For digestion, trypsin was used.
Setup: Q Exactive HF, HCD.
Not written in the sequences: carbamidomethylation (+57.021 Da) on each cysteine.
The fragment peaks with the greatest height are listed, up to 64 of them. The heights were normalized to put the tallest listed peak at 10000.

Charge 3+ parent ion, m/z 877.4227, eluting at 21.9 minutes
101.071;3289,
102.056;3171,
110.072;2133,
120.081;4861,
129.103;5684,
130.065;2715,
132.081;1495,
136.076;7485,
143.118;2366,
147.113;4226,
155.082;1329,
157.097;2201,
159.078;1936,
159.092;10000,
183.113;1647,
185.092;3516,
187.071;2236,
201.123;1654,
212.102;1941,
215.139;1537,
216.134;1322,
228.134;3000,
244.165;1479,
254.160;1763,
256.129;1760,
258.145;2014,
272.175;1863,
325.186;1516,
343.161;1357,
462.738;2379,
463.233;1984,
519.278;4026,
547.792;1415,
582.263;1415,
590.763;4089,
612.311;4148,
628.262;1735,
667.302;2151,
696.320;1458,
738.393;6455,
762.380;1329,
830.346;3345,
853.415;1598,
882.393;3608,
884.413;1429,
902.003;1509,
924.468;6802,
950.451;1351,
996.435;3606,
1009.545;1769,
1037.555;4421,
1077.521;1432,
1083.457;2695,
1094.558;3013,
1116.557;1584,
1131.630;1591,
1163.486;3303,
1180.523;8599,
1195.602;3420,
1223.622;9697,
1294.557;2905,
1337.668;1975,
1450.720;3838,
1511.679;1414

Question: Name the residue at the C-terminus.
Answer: Lysine (K).

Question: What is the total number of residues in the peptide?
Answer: The peptide has 24 residues.

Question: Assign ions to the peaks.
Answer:
* 101.071 = Imm-Q
* 102.056 = Imm-E
* 129.103 = y1-H2O
* 136.076 = Imm-Y
* 147.113 = y1
* 155.082 = int(PG)
* 157.097 = int(PS-CO)
* 159.078 = int(GT)
* 159.092 = Imm-W
* 185.092 = int(PS)
* 187.071 = int(GE)
* 212.102 = int(NP)
* 228.134 = int(IN)
* 254.160 = b2
* 258.145 = y2-H2O
* 325.186 = int(INP)
* 462.738 = b8^2
* 519.278 = b9^2
* 547.792 = b10^2
* 590.763 = y11^2
* 612.311 = b11^2
* 667.302 = y5
* 738.393 = b7
* 882.393 = y8
* 924.468 = b8
* 996.435 = y9
* 1037.555 = b9
* 1083.457 = y10
* 1094.558 = b10
* 1163.486 = y11-NH3
* 1180.523 = y11
* 1223.622 = b11
* 1294.557 = y12
* 1450.720 = b13

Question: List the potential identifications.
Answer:
1) RPGQGLEWIGEINPSNGGTNYNEK (confidence 0.99)

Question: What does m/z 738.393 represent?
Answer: The ion b7 gives the peak at m/z 738.393; it corresponds to the first 7 residues (RPGQGLE), charge 1+.

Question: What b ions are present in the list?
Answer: b2, b7, b8, b9, b10, b11 and b13.

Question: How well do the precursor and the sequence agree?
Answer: Calculated m/z 877.4246 implies an error of -2.2 ppm.

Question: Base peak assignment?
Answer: The ion at m/z 159.092 is Imm-W, corresponding to the immonium ion of tryptophan.